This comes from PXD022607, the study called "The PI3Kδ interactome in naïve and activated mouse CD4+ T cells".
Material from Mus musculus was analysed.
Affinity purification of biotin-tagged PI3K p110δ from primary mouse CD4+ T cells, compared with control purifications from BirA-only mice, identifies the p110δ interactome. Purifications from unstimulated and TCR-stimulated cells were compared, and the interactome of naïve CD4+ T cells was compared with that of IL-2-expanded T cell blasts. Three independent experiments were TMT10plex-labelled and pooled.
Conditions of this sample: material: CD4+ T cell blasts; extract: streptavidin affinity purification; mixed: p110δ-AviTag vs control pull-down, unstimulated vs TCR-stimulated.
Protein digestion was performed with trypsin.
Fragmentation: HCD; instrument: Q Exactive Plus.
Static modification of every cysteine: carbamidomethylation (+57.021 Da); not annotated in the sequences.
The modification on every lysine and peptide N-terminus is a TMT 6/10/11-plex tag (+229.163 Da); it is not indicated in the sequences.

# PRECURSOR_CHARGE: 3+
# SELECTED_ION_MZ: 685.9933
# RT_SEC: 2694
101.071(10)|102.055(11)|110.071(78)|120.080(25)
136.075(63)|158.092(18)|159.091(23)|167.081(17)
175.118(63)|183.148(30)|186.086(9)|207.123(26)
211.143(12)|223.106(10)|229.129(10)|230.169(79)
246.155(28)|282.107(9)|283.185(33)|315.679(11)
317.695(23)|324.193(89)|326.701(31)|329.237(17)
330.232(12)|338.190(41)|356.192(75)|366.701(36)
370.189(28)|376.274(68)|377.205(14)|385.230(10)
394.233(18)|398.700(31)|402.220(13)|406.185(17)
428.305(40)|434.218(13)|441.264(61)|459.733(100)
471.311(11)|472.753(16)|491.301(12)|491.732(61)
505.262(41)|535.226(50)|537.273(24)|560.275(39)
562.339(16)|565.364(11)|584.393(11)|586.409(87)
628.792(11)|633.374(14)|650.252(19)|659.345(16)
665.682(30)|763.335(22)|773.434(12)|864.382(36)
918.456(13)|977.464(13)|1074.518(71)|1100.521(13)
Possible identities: {"M[Oxidation]QPHGADPLTLDECAR": "99%"}
Calculated monoisotopic mass: 2054.9717 Da
Precursor error: -6.6 ppm
Bond coverage: 14 of 15
Organism: Mus musculus
Order taken from the database: P3-H4
Labelled peaks:
y_1: 175.12
y_2: 246.16
y_3: 406.19
y_4: 535.23
y_5: 650.25
y_6: 763.34
y_7: 864.38
y_8: 977.46
y_9: 1074.52
b_1: 377.21
b_2: 505.26
b_4^2: 370.19
b_5^2: 398.70
b_6^2: 434.22
b_7^2: 491.73
y_1-17: 158.09
y_2-17: 229.13
b_2-64: 441.26
b_7-64: 918.46
imm Q: 101.07
imm E: 102.06
imm H: 110.07
cleaved tag: 230.17